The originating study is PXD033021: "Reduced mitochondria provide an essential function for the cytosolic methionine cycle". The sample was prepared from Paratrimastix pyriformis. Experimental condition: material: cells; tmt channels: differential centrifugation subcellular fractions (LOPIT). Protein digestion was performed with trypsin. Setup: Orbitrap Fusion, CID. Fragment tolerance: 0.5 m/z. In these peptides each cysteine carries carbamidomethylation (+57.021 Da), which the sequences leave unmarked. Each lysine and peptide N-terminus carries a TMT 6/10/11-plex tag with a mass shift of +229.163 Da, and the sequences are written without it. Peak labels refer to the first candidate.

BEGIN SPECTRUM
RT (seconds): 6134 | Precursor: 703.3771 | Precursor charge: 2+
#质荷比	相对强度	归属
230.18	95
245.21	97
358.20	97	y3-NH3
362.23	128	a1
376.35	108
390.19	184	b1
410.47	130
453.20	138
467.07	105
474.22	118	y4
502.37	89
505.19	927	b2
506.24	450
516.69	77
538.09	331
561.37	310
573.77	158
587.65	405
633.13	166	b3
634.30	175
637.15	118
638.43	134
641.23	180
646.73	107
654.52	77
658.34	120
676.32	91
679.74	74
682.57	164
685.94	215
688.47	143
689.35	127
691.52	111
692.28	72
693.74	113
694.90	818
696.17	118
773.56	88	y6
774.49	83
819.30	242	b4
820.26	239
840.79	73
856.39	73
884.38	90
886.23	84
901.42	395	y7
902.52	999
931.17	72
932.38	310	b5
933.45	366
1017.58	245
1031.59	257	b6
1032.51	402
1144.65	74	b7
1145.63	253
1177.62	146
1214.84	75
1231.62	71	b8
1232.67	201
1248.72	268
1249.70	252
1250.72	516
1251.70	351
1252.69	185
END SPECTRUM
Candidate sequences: {"CDQWIVLSR": "99%"}
Chemical formula: C59[13C]4H101N16[15N]O17S
Calculated monoisotopic mass: 1404.7387 Da
Error: +0.7 ppm
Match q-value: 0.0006
Protein: Uncharacterized protein (PAPYR_9221, A0ABQ8U8V7)
Residues: 162-170
Protein's organism: Paratrimastix pyriformis
Stretches of unproven order: none